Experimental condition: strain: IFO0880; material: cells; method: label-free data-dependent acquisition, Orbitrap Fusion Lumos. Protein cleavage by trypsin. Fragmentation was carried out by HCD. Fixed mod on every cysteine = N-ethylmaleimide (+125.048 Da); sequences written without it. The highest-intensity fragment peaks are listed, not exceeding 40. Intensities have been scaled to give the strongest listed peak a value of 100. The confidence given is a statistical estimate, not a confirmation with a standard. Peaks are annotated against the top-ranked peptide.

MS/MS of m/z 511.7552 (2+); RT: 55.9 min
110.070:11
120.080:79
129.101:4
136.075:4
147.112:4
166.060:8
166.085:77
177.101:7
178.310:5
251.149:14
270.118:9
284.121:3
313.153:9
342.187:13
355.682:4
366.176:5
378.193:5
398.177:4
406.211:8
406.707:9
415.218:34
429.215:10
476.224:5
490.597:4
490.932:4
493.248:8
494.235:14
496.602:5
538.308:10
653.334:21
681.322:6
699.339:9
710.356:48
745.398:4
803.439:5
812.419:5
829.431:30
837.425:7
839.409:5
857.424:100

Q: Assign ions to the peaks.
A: 120.080 Imm-F, 166.085 y1, 313.153 y2, 342.187 b3, 355.682 b7++, 429.215 b8++, 538.308 b5, 653.334 b6, 681.322 y6, 710.356 b7, 829.431 a8, 837.425 y7, 839.409 b8-H2O, 857.424 b8

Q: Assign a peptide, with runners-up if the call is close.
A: GQRPVN(deam)GFF
Estimated confidence: 99%
Runners-up: none in contention